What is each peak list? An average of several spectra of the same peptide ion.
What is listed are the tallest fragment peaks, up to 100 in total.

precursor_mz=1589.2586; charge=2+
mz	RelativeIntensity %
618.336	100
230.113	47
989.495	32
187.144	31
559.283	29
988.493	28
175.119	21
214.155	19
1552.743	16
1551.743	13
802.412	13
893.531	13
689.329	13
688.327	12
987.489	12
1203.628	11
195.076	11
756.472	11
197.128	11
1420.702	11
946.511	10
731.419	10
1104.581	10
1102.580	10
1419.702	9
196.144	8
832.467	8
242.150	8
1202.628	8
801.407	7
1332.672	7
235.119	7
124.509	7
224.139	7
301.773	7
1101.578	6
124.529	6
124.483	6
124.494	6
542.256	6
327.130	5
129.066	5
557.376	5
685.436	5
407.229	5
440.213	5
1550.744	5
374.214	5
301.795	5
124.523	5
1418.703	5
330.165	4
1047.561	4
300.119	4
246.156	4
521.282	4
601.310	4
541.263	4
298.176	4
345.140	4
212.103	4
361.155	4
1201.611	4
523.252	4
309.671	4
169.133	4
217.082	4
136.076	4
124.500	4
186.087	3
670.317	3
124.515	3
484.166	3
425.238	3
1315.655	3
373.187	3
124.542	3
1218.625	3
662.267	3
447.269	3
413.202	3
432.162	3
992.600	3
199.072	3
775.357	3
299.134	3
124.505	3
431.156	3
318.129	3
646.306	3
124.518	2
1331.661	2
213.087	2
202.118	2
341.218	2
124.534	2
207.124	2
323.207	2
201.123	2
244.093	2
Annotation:
175.119 y_1
212.103 int. GAT-H2O
230.113 int. GAT
244.093 int. DGA
246.156 y_2
300.119 int. SET-H2O
318.129 int. SET
330.165 int. TLD
341.218 int. GVAL
345.140 int. DGAT
373.187 int. PFQ
374.214 y_3
521.282 y_4
601.310 y_5-NH3
618.336 y_5
731.419 y_6
832.467 y_7
946.511 y_8
1047.561 y_9
1104.581 y_10
1218.625 y_11
1332.672 y_12
1551.743 b_16
1552.743 b_16 13C
Suggested sequence: TGVALTLDGATFSSETT(+79.97)LNNGTNTIPFQAR, 35% or TGVALTLDGATFSSET(+79.97)TLNNGTNTIPFQAR, 30% or TGVALTLDGATFSS(+79.97)ETTLNNGTNTIPFQAR, 5% or TGVALTLDGATFS(+79.97)SETTLNNGTNTIPFQAR, 5% or something else, 25%
These differ only in where the modification sits.

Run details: The sample comes from Escherichia coli. Peptide fragmentation: HCD.